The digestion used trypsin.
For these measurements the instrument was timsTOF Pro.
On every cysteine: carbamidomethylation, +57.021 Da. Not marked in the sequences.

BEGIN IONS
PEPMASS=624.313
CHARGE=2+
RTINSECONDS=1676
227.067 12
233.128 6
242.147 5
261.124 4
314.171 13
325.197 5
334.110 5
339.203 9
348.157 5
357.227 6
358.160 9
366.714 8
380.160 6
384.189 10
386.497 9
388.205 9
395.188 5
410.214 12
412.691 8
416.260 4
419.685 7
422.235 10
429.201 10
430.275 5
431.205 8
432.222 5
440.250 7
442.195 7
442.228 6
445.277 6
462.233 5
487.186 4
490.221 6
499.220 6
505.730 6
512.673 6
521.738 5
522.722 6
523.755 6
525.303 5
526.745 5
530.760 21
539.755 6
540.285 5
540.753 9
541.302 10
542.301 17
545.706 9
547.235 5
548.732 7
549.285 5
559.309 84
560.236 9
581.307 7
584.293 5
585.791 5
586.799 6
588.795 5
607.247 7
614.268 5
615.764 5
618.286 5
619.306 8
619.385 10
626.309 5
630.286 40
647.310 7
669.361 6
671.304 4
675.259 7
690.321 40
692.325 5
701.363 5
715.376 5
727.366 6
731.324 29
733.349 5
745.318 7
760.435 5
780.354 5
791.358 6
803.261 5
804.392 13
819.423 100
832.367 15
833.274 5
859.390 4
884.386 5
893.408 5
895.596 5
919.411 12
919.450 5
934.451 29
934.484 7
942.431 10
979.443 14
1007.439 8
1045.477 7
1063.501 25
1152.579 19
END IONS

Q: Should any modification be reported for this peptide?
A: Negative.

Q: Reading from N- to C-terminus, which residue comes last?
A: The residue is lysine (K).

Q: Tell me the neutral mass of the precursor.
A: Take the m/z, subtract 1.00728, multiply what remains by 2, and you get 1246.611 Da.

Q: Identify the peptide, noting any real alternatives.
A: ALEDPYPSDLK, confident

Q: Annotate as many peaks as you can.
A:
y7: 819.423
y5: 559.309
y8: 934.451
y9: 1063.501
b3: 314.171
y7^2+: 410.214
b4: 429.201
y5-H2O: 541.302
int(PYPSD): 560.236
int(LED): 358.160
y9-H2O: 1045.477
int(YPS): 348.157
y10^2+: 588.795
b6-H2O: 671.304

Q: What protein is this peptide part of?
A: Type I restriction enzyme endonuclease subunit (hsdR, Q578W6), residues 755 to 765.

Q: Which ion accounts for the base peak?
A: The peak at m/z 819.423 comes from y7, that is, the last 7 residues (PYPSDLK), charge 1+.